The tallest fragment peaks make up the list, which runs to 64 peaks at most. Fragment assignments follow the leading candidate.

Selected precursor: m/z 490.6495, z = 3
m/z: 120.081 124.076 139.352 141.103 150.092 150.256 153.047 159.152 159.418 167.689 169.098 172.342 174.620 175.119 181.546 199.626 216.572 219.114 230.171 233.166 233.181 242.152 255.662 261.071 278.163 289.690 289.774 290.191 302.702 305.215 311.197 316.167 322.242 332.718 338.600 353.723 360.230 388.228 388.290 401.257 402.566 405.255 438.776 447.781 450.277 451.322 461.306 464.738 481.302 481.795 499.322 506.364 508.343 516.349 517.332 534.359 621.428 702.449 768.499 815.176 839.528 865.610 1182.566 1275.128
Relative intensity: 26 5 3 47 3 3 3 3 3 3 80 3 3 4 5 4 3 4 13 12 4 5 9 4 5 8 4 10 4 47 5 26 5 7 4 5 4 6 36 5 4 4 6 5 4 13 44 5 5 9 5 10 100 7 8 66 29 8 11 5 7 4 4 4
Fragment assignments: y2 (508.34), b2 (534.36), cleaved tag (305.22), y3 (621.43), imm(F) (120.08), internal-PAF (316.17), y1 (451.32), y4 (768.50), a2 (506.36), b2-NH3 (517.33), b4 (702.45), b2-H2O (516.35), y5 (839.53), y3-NH3(2+) (302.70)
Candidates, best first: {"TK(tmtpro)PAFIGK(tmtpro)": "99%"}
Elemental formula: C57[13C]14H118N12[15N]4O16
Monoisotopic mass: 1468.9263 Da
Mass error: +0.3 ppm
Intensity explained: 45%
Bonds covered: 6 of 7
Precursor neutral mass: 1468.927 Da

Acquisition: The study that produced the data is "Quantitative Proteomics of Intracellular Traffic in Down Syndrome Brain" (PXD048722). Sample species: Mus musculus. Sample details: strain: Ts65Dn x B6C3F1 offspring; material: cerebral cortex synaptic fraction; extract: Triton-insoluble synaptic fraction. Proteins were digested with trypsin. The mass spectrometer was Orbitrap Fusion.